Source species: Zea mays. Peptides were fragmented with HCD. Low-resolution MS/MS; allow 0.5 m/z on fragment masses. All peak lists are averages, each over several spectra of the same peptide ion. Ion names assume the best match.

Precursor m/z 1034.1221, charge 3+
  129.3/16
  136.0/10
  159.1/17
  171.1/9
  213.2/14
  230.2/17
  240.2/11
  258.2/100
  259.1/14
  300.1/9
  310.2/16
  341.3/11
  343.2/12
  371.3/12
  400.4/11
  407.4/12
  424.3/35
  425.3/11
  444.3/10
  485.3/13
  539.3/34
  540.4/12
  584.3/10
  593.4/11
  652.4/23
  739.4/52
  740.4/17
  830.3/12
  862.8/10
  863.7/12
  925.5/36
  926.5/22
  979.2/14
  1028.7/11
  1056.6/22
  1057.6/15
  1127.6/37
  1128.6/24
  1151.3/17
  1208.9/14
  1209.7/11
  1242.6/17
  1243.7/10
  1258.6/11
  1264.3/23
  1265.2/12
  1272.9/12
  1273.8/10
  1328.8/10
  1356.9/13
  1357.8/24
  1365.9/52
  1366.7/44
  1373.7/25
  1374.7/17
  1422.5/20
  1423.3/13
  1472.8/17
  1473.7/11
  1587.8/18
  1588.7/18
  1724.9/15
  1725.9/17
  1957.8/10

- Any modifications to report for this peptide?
  No, none to report.

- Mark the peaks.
  310.2 y2 +YK
424.3 y3 +N
539.3 y4 +D
652.4 y5 +L
739.4 y6 +S
925.5 y7 +W
1056.6 y8 +M
1127.6 y9 +A
1242.6 y10 +D
1373.7 y11 +M
1472.8 y12 +V
1587.8 y13 +D
1724.9 y14 +H
862.8 y14^2+
979.2 y16^2+ +TM
1028.7 y17^2+ +V
1151.3 y19^2+ +NM
1208.9 y20^2+ +D
1365.9 y23^2+ +GEQ
1422.5 y24^2+ +L
258.2 b3 +SGI
371.3 b4 +L
407.4 y3-NH3
240.2 b3-H2O
230.2 a3
343.2 b7^2+ or a4
1272.9 y21^2+ or b23-H2O^2+
136.0 Imm-Y
159.1 Imm-W
425.3 y3 iso1
540.4 y4 iso1
740.4 y6 iso1
926.5 y7 iso1
1057.6 y8 iso1
1128.6 y9 iso1
1243.7 y10 iso1
1374.7 y11 iso1
1473.7 y12 iso1
1588.7 y13 iso1
1725.9 y14 iso1

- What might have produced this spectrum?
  {"SGILGEQDNMVTMHDVMDAMWSLDNYK": "very strong"}

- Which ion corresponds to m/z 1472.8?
  m/z 1472.8, ion y12, the last 12 residues (VMDAMWSLDNYK), charge 1+.

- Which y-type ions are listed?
  y2, y3, y4, y5, y6, y7, y8, y9, y10, y11, y12, y13, y14, y16, y17, y19, y20, y23 and y24.